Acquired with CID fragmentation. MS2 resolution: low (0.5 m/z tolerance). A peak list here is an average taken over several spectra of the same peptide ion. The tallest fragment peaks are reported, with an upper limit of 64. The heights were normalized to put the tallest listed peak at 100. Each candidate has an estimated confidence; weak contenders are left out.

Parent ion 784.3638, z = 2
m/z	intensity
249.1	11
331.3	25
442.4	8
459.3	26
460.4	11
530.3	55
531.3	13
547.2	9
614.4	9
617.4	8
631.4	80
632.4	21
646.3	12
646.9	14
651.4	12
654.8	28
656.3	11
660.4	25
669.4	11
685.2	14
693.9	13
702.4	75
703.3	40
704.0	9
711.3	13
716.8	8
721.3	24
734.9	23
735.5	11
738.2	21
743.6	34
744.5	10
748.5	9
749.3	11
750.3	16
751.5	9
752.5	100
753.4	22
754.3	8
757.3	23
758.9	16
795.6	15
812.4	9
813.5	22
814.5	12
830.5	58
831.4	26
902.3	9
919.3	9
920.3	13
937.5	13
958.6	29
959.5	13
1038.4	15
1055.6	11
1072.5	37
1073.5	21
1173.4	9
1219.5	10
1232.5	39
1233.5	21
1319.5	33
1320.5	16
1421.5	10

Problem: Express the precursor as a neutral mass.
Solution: Multiplying (m/z − 1.00728) by 2 gives a neutral mass of 1566.713 Da.

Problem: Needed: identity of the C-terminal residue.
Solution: Lysine, symbol K.

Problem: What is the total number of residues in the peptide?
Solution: Peptide length = 14 residues.

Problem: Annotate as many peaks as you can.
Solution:
m/z 331.3: y3 +ALK
m/z 459.3: y4 +Q
m/z 530.3: y5 +A
m/z 631.4: y6 +T
m/z 702.4: y7 +A
m/z 830.5: y8 +Q
m/z 958.6: y9 +Q
m/z 1072.5: y10 +N
m/z 1232.5: y11 +C[Carbamidomethyl]
m/z 1319.5: y12 +S
m/z 660.4: y12^2+
m/z 249.1: b2 +M[Oxidation]T
m/z 738.2: b6
m/z 1038.4: b9 +QAT
m/z 1421.5: b13
m/z 442.4: y4-17
m/z 812.4: y8-18
m/z 721.3: b6-17
m/z 919.3: b8-18
m/z 920.3: b8-17
m/z 1219.5: b11-18
m/z 460.4: y4 iso1
m/z 531.3: y5 iso1
m/z 632.4: y6 iso1
m/z 703.3: y7 iso1
m/z 831.4: y8 iso1
m/z 959.5: y9 iso1
m/z 1073.5: y10 iso1
m/z 1233.5: y11 iso1
m/z 1320.5: y12 iso1

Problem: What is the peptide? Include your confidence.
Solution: M[Oxidation]TSC[Carbamidomethyl]NQQATAQALK (0.99)

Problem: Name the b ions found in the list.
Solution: b2, b6, b9 and b13.

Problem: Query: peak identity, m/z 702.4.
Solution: The ion y7 accounts for m/z 702.4: the last 7 residues (ATAQALK), charge 1+.